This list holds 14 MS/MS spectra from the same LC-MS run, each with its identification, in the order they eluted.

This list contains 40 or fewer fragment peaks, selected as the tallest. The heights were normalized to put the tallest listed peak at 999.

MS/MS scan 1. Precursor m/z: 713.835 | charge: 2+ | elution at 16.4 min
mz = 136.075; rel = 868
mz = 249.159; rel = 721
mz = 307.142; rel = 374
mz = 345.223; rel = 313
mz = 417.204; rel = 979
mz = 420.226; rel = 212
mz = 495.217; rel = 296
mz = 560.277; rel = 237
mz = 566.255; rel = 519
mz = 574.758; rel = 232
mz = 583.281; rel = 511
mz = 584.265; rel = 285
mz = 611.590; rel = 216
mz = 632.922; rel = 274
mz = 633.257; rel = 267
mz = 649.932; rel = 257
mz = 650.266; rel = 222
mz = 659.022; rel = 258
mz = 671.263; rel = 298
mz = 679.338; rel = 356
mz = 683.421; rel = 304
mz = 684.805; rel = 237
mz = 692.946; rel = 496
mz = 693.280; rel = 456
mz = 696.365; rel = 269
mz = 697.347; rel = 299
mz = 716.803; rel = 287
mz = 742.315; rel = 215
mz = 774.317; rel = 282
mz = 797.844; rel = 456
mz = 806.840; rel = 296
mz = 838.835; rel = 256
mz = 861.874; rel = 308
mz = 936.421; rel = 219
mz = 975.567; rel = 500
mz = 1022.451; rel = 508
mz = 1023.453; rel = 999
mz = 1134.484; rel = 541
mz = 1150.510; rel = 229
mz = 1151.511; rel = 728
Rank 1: YLQSDNNTALC[Carbamidomethyl]K, probable, 90%
Theoretical neutral mass: 1425.6558 Da
Explained intensity: 19%
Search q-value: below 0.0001
Precursor neutral mass: 1425.655 Da
Fragment assignments: immonium Y = 136.075; a2 = 249.159; y2 = 307.142; y3 = 420.226; y9 = 1022.451; y10 = 1150.510

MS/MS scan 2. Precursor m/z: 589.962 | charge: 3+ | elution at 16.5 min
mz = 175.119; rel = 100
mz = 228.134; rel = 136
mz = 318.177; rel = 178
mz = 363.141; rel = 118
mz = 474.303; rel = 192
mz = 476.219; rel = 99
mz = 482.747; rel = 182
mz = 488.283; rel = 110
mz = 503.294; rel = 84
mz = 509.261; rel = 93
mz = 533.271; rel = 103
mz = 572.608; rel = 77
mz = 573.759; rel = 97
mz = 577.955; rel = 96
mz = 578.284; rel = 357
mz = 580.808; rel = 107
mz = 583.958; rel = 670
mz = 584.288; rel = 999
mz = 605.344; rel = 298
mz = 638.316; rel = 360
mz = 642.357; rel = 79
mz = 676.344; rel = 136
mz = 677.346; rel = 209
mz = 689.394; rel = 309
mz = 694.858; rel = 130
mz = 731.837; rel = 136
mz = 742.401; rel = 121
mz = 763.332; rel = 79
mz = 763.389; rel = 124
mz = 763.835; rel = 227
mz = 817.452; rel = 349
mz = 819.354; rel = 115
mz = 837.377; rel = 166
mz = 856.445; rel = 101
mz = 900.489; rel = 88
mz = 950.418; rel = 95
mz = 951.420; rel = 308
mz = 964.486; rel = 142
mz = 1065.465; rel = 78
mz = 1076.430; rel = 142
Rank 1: QNHIYQQNHMVLSR, secure, 99%
Theoretical neutral mass: 1766.8635 Da
Explained intensity: 46%
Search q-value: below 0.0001
Precursor neutral mass: 1766.864 Da
Fragment assignments: y1 = 175.119; b3-17 = 363.141; y4 = 474.303; y12(3+) = 509.261; int(IYQQ) = 533.271; b9-17(2+) = 573.759; parent-18(3+) = 583.958; parent-17(3+) = 584.288; y5 = 605.344; y10(2+) = 638.316; y11(2+) = 694.858; y6 = 742.401; y12(2+) = 763.389; y7 = 856.445
Apparently also in the isolation window: LNNC[Carbamidomethyl]GMGIGGGK/2 at m/z 589.28, with b2 = 228.134; y4 = 318.177; y6 = 488.283; y8 = 676.344; y10 = 950.418

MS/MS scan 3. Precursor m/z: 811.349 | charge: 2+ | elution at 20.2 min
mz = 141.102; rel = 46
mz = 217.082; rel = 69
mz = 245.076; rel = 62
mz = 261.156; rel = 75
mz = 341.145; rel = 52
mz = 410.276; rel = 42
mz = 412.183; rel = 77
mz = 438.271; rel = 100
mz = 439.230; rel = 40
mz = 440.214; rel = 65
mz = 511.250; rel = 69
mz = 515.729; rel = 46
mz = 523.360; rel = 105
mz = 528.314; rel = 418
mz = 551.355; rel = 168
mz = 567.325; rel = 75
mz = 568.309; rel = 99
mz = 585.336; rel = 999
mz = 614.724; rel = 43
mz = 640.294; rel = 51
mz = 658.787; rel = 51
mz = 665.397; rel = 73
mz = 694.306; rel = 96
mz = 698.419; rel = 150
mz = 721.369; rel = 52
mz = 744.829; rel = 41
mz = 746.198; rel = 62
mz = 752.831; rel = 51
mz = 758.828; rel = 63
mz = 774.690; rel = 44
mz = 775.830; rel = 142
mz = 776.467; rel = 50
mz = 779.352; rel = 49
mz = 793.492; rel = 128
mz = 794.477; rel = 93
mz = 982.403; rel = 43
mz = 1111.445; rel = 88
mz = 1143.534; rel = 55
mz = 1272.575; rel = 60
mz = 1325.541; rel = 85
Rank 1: APQDVEM[Oxidation]KDLEDES, secure, 99%
Theoretical neutral mass: 1620.6825 Da
Explained intensity: 28%
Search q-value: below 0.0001
Precursor neutral mass: 1620.683 Da
Fragment assignments: a2 = 141.102; y2-18 = 217.082; int(PQD) = 341.145; b4 = 412.183; int(PQDV) = 440.214; b5 = 511.250; b9(2+) = 515.729; b6 = 640.294; b12(2+) = 694.306; b13(2+) = 758.828; y13(2+) = 775.830; parent-64(2+) = 779.352; y8 = 982.403; y9 = 1111.445; b10 = 1143.534; b11 = 1272.575; y11 = 1325.541

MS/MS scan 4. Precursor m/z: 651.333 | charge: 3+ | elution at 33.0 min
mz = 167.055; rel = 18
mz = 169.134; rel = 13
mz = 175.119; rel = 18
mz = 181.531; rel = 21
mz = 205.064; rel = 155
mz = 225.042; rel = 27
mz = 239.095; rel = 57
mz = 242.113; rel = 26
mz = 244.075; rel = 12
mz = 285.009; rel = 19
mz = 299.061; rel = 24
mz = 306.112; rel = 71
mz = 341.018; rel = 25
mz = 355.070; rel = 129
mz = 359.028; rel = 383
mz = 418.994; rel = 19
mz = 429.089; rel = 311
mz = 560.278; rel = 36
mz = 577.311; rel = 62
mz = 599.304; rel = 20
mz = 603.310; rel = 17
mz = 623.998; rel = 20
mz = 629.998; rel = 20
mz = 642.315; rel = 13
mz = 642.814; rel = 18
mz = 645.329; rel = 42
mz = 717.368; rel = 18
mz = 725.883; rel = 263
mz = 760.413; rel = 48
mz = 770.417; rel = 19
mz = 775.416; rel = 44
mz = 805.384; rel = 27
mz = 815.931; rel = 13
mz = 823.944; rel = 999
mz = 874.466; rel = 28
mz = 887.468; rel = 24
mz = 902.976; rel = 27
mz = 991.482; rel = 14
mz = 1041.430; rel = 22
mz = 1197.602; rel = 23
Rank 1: M[Oxidation]GTPVPRPPQDMGQIGVR, probable, 90%
Theoretical neutral mass: 1950.9768 Da
Explained intensity: 57%
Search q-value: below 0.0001
Precursor neutral mass: 1950.977 Da
Fragment assignments: y1 = 175.119; b2 = 205.064; b3-64 = 242.113; b3 = 306.112; y11(2+) = 599.304; parent-64(3+) = 629.998; parent-18(3+) = 645.329; y13-17(2+) = 717.368; y13(2+) = 725.883; y7 = 760.413; y14(2+) = 775.416; y15(2+) = 823.944; y16(2+) = 874.466; y17(2+) = 902.976; y11 = 1197.602

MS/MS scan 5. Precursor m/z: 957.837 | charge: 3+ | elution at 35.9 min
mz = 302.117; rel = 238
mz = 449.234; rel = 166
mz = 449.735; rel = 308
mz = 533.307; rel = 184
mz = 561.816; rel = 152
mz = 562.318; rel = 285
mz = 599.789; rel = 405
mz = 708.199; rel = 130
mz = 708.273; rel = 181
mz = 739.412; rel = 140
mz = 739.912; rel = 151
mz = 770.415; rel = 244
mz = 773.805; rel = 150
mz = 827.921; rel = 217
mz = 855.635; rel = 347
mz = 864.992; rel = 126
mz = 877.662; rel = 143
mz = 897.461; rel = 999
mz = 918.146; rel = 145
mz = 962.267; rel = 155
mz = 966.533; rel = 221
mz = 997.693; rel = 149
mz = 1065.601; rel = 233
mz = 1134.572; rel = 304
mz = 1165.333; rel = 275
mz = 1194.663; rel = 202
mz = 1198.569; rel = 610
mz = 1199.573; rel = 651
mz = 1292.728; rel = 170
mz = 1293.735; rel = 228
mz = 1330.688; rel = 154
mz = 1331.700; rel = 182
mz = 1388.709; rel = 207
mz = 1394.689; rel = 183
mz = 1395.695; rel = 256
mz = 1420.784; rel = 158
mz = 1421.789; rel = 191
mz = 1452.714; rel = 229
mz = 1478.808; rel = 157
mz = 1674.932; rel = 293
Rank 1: KAVQGGGATPVVGAVQGPVPGM[Oxidation]PPMTQAPR, probable, 90%
Theoretical neutral mass: 2870.4895 Da
Explained intensity: 63%
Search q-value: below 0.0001
Precursor neutral mass: 2870.489 Da
Fragment assignments: int(PGM[Oxidation]) = 302.117; y8(2+) = 449.234; b12(2+) = 533.307; b13(2+) = 561.816; y11(2+) = 599.789; b17(2+) = 739.412; b17(2+)+i = 739.912; b9 = 770.415; y8 = 897.461; b11 = 966.533; b12 = 1065.601; y11-64 = 1134.572; y11 = 1198.569; y11+i = 1199.573; b15 = 1292.728; b15+i = 1293.735; y13-64 = 1330.688; y13-64+i = 1331.700; y13 = 1394.689; y13+i = 1395.695; b16 = 1420.784; b16+i = 1421.789

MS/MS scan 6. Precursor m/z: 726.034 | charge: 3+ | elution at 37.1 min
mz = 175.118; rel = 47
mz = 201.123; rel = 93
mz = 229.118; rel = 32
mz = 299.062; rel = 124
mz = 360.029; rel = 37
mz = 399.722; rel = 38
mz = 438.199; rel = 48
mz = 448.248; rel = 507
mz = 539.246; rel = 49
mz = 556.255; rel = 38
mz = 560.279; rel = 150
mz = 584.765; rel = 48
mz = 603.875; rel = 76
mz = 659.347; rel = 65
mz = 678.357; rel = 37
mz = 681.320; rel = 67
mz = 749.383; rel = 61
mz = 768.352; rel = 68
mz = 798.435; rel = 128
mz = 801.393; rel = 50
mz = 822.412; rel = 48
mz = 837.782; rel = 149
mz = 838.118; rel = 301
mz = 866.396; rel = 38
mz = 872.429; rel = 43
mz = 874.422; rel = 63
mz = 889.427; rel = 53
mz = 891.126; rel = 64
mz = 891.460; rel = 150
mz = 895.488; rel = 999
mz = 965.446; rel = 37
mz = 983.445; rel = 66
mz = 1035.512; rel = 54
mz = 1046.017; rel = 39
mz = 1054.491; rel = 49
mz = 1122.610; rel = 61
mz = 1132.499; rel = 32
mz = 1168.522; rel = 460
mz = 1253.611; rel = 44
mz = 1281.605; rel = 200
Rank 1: DLSDHLSSQAGGLPPQDTPIK, probable, 90%
Theoretical neutral mass: 2175.0808 Da
Explained intensity: 62%
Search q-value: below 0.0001
Precursor neutral mass: 2175.080 Da
Fragment assignments: a2 = 201.123; b2 = 229.118; y7(2+) = 399.722; int(PPQD) = 438.199; y8(2+) = 448.248; int(PPQDT) = 539.246; b11(2+) = 556.255; b12(2+) = 584.765; b6 = 681.320; b7 = 768.352; y7 = 798.435; y8 = 895.488; b9 = 983.445; y11 = 1122.610; b12 = 1168.522; a13 = 1253.611; b13 = 1281.605

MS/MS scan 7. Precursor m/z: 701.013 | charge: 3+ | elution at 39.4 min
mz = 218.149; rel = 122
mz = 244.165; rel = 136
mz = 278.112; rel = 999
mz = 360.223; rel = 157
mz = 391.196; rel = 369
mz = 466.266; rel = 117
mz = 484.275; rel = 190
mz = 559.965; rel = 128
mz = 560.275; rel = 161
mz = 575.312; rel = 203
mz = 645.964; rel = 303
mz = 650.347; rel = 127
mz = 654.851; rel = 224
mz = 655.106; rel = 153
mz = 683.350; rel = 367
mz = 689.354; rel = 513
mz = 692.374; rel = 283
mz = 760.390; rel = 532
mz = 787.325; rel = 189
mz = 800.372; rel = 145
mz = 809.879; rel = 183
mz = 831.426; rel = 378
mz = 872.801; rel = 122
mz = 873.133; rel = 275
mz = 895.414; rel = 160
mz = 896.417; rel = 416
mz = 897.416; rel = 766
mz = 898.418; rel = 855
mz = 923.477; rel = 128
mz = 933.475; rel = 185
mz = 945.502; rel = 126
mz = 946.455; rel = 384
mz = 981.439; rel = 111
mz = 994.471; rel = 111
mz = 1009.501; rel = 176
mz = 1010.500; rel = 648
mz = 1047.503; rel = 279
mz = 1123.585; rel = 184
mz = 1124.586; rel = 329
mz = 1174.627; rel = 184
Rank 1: VSSPLPSPSAMTDAANSQAAAK, probable, 90%
Theoretical neutral mass: 2100.0157 Da
Explained intensity: 29%
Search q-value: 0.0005
Precursor neutral mass: 2100.017 Da
Fragment assignments: y2 = 218.149; y4 = 360.223; b5-18 = 466.266; b5 = 484.275; y6 = 575.312; b7-18 = 650.347; y7 = 689.354; y8 = 760.390; y17-18(2+) = 800.372; y9 = 831.426; b10 = 923.477; y10 = 946.455; y11 = 1047.503

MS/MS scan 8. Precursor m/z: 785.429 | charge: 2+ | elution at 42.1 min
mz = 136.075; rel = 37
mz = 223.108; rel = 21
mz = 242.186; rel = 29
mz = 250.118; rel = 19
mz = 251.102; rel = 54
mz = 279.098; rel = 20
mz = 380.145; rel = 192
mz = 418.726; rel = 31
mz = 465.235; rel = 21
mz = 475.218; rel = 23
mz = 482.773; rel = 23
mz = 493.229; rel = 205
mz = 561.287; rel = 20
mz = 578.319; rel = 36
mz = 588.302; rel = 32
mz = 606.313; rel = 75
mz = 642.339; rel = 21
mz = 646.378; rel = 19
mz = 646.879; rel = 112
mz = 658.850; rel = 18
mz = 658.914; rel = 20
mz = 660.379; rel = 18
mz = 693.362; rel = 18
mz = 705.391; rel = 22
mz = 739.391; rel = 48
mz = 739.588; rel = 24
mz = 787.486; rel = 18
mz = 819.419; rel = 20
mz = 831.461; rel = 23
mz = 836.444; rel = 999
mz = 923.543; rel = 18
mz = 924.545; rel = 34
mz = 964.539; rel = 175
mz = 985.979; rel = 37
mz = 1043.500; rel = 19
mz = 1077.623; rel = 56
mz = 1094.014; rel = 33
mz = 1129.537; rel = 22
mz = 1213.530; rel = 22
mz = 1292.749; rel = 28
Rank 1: SYELLKPPPIC[Carbamidomethyl]PR, secure, 99%
Theoretical neutral mass: 1568.8385 Da
Explained intensity: 80%
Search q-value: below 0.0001
Precursor neutral mass: 1568.843 Da
Fragment assignments: immonium Y = 136.075; a2 = 223.108; int(LK) = 242.186; b2 = 251.102; b3 = 380.145; y7(2+) = 418.726; a4 = 465.235; b4-18 = 475.218; y8(2+) = 482.773; b4 = 493.229; a5 = 578.319; b5-18 = 588.302; b5 = 606.313; y5 = 642.339; y11(2+) = 660.379; y6 = 739.391; y7-17 = 819.419; b7 = 831.461; y7 = 836.444; y8 = 964.539; y9 = 1077.623

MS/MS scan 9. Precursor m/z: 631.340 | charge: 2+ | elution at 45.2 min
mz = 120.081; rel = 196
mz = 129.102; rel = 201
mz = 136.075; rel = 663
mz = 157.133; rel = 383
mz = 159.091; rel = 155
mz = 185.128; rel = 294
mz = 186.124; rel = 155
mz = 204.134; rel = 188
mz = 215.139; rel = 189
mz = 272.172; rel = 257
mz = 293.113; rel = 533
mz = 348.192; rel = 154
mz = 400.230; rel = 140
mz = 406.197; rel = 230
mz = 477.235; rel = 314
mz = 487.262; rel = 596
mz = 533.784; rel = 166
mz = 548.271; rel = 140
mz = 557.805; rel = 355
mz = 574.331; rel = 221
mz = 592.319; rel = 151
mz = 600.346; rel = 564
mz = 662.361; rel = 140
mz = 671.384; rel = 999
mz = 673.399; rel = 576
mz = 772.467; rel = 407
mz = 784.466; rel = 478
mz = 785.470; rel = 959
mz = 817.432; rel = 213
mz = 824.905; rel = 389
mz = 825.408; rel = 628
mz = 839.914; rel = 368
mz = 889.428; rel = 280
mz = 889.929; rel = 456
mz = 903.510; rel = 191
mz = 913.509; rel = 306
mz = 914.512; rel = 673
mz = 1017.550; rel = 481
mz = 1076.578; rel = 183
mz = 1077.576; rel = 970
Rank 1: FPNMVVAQVTR, secure, 99%
Theoretical neutral mass: 1260.6649 Da
Explained intensity: 16%
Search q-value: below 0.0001
Precursor neutral mass: 1260.665 Da
Fragment assignments: immonium F = 120.081; y10(2+) = 557.805; y5 = 574.331; y6 = 673.399; y7 = 772.467; y8 = 903.510; y9 = 1017.550
Apparently also in the isolation window: AIYELAISQPR/2 at m/z 630.85, with b2 = 185.128; y2 = 272.172; b3 = 348.192; y3 = 400.230; b4 = 477.235; y4 = 487.262; y5 = 600.346; y6 = 671.384; y7 = 784.466; y8 = 913.509; y9 = 1076.578

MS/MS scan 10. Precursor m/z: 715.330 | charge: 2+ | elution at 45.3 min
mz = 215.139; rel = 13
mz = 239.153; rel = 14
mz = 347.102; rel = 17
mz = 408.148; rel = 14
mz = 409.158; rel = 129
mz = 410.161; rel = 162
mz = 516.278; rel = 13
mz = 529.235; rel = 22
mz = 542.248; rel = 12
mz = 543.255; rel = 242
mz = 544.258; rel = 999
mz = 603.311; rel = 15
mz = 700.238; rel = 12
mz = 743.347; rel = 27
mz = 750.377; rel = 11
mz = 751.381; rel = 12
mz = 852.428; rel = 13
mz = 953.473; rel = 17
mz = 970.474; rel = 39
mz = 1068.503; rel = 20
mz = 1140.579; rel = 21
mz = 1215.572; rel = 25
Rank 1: C[Carbamidomethyl]EGINISGNFYR, probable, 90%
Theoretical neutral mass: 1428.6456 Da
Explained intensity: 6%
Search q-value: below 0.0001
Precursor neutral mass: 1428.645 Da
Fragment assignments: b3 = 347.102; y6 = 743.347; y8 = 970.474; y10 = 1140.579

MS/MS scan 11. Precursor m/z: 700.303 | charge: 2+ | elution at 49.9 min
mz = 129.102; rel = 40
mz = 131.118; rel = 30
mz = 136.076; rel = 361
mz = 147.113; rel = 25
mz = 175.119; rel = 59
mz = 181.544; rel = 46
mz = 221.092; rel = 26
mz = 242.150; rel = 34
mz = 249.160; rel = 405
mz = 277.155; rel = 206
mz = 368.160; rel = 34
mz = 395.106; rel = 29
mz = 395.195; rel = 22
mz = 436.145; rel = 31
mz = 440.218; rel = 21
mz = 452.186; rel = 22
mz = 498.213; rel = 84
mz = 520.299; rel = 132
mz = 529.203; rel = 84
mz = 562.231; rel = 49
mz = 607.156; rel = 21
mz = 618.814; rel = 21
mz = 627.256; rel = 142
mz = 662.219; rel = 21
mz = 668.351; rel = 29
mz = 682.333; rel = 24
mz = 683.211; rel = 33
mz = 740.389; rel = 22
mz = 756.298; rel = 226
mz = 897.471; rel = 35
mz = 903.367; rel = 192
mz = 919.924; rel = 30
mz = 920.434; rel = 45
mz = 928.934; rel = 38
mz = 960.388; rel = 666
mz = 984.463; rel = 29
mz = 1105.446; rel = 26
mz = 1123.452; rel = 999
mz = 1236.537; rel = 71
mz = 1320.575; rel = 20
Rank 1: YLYGFEEYC[Carbamidomethyl]R, secure, 99%
Theoretical neutral mass: 1398.5914 Da
Explained intensity: 81%
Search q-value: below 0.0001
Precursor neutral mass: 1398.591 Da
Fragment assignments: immonium Y = 136.076; y1 = 175.119; int(YG) = 221.092; a2 = 249.160; b2 = 277.155; int(YGF) = 368.160; b3 = 440.218; y6(2+) = 452.186; y3 = 498.213; y8(2+) = 562.231; y4 = 627.256; y5 = 756.298; y6 = 903.367; y7 = 960.388; y8-18 = 1105.446; y8 = 1123.452; y9 = 1236.537

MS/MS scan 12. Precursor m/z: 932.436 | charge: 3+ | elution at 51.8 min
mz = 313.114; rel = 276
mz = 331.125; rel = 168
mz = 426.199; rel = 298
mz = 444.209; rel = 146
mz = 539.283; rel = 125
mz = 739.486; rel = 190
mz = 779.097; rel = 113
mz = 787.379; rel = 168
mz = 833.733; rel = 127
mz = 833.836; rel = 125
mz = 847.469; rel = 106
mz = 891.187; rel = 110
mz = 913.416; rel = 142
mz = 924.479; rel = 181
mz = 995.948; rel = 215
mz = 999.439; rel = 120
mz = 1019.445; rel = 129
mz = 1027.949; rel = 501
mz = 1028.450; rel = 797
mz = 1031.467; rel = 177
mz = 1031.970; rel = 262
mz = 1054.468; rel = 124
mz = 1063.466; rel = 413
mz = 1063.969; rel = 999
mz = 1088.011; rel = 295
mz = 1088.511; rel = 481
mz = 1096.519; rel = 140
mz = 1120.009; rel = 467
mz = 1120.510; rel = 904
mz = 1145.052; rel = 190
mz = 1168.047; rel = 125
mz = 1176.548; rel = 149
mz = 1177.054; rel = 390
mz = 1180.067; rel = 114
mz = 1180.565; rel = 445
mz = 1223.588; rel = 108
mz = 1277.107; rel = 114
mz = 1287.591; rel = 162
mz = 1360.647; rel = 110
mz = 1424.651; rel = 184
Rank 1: ENSLILAGGDC[Carbamidomethyl]QLHTM[Oxidation]DLETGTFTR, probable, 90%
Theoretical neutral mass: 2794.2902 Da
Explained intensity: 81%
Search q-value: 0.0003
Precursor neutral mass: 2794.286 Da
Fragment assignments: b3-18 = 313.114; b3 = 331.125; b4-18 = 426.199; b4 = 444.209; b5-18 = 539.283; y15(2+) = 913.416; y8 = 924.479; y18-64(2+) = 995.948; y17(2+) = 999.439; y18-17(2+) = 1019.445; y18(2+) = 1027.949; y18(2+)+i = 1028.450; y19-64(2+) = 1031.467; y19-64(2+)+i = 1031.970; y19-18(2+) = 1054.468; y19(2+) = 1063.466; y19(2+)+i = 1063.969; y20-64(2+) = 1088.011; y20-64(2+)+i = 1088.511; y20(2+) = 1120.009; y20(2+)+i = 1120.510; y21-17(2+) = 1168.047; y21(2+) = 1176.548; y21(2+)+i = 1177.054; y11-64 = 1223.588; y11 = 1287.591; y12-64 = 1360.647; y12 = 1424.651

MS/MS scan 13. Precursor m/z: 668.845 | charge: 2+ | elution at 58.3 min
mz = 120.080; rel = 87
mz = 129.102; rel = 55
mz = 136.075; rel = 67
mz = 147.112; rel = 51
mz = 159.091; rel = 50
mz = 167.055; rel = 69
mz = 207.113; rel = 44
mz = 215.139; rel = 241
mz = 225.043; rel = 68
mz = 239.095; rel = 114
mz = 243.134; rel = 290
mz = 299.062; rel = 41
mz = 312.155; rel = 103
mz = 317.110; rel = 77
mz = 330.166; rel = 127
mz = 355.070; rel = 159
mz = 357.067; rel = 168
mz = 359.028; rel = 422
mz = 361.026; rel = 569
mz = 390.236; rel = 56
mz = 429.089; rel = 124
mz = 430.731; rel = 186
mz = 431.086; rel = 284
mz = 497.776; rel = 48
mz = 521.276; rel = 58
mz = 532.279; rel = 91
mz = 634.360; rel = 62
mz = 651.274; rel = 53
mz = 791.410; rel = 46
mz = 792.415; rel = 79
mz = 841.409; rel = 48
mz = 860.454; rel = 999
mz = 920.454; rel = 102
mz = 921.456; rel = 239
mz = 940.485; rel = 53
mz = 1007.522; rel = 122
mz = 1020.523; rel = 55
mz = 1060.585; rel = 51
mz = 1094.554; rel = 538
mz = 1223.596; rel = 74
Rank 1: LESFPELMTAAK, secure, 99%
Theoretical neutral mass: 1335.6744 Da
Explained intensity: 49%
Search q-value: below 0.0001
Precursor neutral mass: 1335.675 Da
Fragment assignments: immonium F = 120.080; y1-18 = 129.102; y1 = 147.112; a2 = 215.139; b2 = 243.134; b3-18 = 312.155; b3 = 330.166; y4 = 390.236; y8(2+) = 430.731; y5 = 521.276; y6 = 634.360; y8 = 860.454; y9 = 1007.522; y10 = 1094.554; y11 = 1223.596

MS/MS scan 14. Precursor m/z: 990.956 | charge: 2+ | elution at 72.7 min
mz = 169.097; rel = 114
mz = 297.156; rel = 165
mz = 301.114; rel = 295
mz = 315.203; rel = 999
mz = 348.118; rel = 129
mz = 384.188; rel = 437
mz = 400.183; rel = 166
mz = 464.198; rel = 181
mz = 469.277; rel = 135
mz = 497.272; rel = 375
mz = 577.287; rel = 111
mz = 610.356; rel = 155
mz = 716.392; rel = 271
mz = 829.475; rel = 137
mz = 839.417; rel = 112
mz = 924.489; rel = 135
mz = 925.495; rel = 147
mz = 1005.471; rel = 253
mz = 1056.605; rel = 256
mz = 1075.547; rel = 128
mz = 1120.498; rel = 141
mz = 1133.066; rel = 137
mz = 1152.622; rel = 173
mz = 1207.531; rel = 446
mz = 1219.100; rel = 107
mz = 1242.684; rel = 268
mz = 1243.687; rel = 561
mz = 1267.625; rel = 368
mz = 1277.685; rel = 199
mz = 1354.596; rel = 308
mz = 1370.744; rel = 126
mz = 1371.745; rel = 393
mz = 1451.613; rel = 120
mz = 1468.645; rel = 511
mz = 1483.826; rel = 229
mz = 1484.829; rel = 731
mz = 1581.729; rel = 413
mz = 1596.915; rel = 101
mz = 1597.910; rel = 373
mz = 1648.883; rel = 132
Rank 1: GDQVLNFSDAEDLIDDSK, secure, 99%
Theoretical neutral mass: 1979.8960 Da
Explained intensity: 28%
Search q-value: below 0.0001
Precursor neutral mass: 1979.897 Da
Fragment assignments: b3 = 301.114; b4 = 400.183; y4 = 464.198; y5 = 577.287; y9 = 1005.471; y10 = 1120.498; y11 = 1207.531; y12 = 1354.596; y13-17 = 1451.613; y13 = 1468.645; y14 = 1581.729
Apparently also in the isolation window: SPAQILQWQVLSNTVPAK/2 at m/z 990.55, with y3 = 315.203; b4 = 384.188; b5 = 497.272; b6 = 610.356; y7 = 716.392; y8 = 829.475; b8 = 924.489; y10 = 1056.605; y11 = 1242.684; y12 = 1370.744; y13 = 1483.826; y14 = 1596.915

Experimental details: The origin of the sample is Homo sapiens. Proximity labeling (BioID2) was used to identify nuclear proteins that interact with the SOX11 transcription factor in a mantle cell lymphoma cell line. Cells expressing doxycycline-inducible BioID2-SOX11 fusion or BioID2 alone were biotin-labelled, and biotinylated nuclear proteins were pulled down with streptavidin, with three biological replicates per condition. Experimental condition: strain: JVM2; material: nuclear protein extract; genotype: BioID2 only (control); treatment: doxycycline 0.1 ug/mL and biotin 50 uM; time: 24 h; extract: streptavidin pull-down of biotinylated proteins. Protease for the digest: trypsin. Fragmentation by HCD; spectra measured on Orbitrap Fusion Lumos.